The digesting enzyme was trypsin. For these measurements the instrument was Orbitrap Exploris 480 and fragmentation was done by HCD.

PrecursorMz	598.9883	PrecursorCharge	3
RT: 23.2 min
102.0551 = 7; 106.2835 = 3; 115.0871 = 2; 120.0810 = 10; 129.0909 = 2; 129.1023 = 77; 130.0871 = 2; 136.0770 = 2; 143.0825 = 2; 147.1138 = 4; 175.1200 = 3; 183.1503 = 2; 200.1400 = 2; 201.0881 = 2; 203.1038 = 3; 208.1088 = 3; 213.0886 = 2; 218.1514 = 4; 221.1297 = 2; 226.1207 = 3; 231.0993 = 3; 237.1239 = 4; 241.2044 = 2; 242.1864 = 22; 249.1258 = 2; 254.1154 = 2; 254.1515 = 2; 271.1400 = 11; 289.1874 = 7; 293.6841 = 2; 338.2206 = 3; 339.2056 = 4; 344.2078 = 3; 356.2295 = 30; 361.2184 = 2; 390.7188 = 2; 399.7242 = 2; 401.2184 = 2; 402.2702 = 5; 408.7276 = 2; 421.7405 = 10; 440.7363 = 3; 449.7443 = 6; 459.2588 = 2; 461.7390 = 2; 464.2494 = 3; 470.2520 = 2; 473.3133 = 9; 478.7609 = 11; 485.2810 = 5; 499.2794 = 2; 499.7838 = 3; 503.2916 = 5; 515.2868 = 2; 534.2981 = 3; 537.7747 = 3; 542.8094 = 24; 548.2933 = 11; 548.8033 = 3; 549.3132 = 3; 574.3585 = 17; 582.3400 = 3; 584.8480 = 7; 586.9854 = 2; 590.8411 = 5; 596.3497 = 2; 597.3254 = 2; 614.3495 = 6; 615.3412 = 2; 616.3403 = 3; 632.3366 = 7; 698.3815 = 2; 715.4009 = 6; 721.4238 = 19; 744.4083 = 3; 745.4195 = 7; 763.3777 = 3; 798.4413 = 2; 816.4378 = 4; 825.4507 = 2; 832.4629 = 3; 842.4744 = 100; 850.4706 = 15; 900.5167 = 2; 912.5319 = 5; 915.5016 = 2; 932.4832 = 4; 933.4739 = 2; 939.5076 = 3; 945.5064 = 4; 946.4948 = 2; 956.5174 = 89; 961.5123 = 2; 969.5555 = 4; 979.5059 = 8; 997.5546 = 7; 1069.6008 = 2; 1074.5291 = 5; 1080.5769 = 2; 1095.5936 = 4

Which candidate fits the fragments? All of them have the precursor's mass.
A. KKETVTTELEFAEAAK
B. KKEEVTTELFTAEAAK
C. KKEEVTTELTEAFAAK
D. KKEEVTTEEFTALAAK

The answer is D.

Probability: 99%
Labelled peaks:
m/z 102.0551: imm. E
m/z 120.0810: imm. F
m/z 129.1023: b2²⁺
m/z 130.0871: y1-NH3
m/z 147.1138: y1
m/z 200.1400: y2-H2O
m/z 218.1514: y2
m/z 289.1874: y3
m/z 361.2184: y7²⁺
m/z 399.7242: b7-H2O²⁺
m/z 402.2702: y4
m/z 408.7276: b7²⁺
m/z 464.2494: b8-H2O²⁺
m/z 473.3133: y5
m/z 515.2868: b4
m/z 537.7747: b9²⁺
m/z 574.3585: y6
m/z 596.3497: b5-H2O
m/z 597.3254: b5-NH3
m/z 614.3495: b5
m/z 632.3366: y12-NH3²⁺
m/z 698.3815: b6-NH3
m/z 715.4009: b6
m/z 721.4238: y7
m/z 798.4413: b7-H2O
m/z 816.4378: b7
m/z 832.4629: y8-H2O
m/z 850.4706: y8
m/z 945.5064: b8
m/z 961.5123: y9-H2O
m/z 979.5059: y9
m/z 1074.5291: b9
m/z 1080.5769: y10